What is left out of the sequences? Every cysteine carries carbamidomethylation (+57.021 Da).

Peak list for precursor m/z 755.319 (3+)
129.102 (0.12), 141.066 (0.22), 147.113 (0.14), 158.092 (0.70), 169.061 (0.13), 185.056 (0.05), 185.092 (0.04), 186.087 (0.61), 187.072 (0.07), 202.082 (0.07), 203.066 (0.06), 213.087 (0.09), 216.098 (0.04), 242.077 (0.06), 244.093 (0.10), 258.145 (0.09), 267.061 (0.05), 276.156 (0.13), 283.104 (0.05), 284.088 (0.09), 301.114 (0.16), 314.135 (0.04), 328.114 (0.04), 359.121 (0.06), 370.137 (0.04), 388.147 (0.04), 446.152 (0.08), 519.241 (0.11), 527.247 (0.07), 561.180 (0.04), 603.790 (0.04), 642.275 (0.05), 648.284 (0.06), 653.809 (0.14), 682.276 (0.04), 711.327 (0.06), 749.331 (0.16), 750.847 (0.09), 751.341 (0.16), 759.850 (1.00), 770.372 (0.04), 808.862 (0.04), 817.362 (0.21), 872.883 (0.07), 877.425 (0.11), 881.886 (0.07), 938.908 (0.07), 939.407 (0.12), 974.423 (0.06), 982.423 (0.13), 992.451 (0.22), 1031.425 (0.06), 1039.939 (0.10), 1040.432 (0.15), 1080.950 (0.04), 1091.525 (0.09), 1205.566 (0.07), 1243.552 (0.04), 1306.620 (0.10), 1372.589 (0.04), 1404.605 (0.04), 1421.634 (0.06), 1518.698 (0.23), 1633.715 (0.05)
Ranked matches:
1. NADSNEDPDTNVDKTENEEK (99%)
Molecular formula: C88H138N26O44
Calculated mass: 2262.9360 Da
Matched intensity: 91%
Backbone bonds with an ion: 17 of 19
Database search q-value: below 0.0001
Species: Trichoplusia ni
Neutral mass: 2262.935 Da
Stretches of unproven order: N1-A2, N17-E18
Matched peaks: 129.102 = y1-H2O, 147.113 = y1, 158.092 = a2, 169.061 = b2-NH3, 185.056 = int DS-H2O, 185.092 = int DP-CO, 186.087 = b2, 187.072 = int AD, 202.082 = int SN, 203.066 = int DS, 213.087 = int DP, 216.098 = int TN, 244.093 = int NE, 258.145 = y2-H2O, 276.156 = y2, 283.104 = b3-H2O, 284.088 = b3-NH3, 301.114 = b3, 314.135 = int PDT, 328.114 = int DPD, 359.121 = int NED, 370.137 = b4-H2O, 388.147 = b4, 446.152 = int DSNE, 519.241 = y4, 527.247 = int PDTNV, 642.275 = int PDTNVD, 648.284 = y5, 653.809 = y11++, 711.327 = y12++, 749.331 = y6, 750.847 = y13-H2O++, 751.341 = y13-NH3++, 759.850 = y13++, 817.362 = y14++, 872.883 = y15-H2O++, 877.425 = y7, 881.886 = y15++, 938.908 = y16++, 939.407 = y16++ isotope, 982.423 = y17++, 992.451 = y8, 1031.425 = y18-NH3++, 1039.939 = y18++, 1040.432 = y18++ isotope, 1091.525 = y9, 1205.566 = y10, 1306.620 = y11, 1404.605 = y12-NH3, 1421.634 = y12, 1518.698 = y13, 1633.715 = y14

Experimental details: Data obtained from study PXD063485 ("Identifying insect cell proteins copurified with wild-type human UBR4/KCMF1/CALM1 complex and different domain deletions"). This one is from Trichoplusia ni. Experimental condition: strain: High Five cells; material: purified recombinant human UBR4/KCMF1/CALM1 complex with copurified insect proteins; extract: HisTrap affinity and size-exclusion purification. Enzyme: trypsin. The instrument in this experiment was Orbitrap Exploris 480; ions were fragmented by HCD.